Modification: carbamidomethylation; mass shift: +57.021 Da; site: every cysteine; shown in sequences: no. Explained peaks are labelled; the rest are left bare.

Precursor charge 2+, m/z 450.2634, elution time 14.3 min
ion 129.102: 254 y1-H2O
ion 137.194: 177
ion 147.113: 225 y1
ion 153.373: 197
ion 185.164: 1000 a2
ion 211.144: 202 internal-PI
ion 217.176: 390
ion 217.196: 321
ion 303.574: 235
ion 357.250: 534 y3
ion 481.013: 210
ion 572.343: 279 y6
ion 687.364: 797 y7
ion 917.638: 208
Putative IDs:
  VLDSGAPIK	0.90
Elemental formula: C40H70N10O13; Theoretical neutral mass: 898.5124 Da; Mass error: -0.2 ppm; Share of listed intensity explained: 65%; Backbone bonds with an ion: 4 of 8; Observed mass: 898.512 Da; Residues whose order the peaks leave open: V1-L2, S4-A6, P7-I8

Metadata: Proteins were subjected to digestion with trypsin. Instrument and fragmentation method: Q Exactive HF, HCD.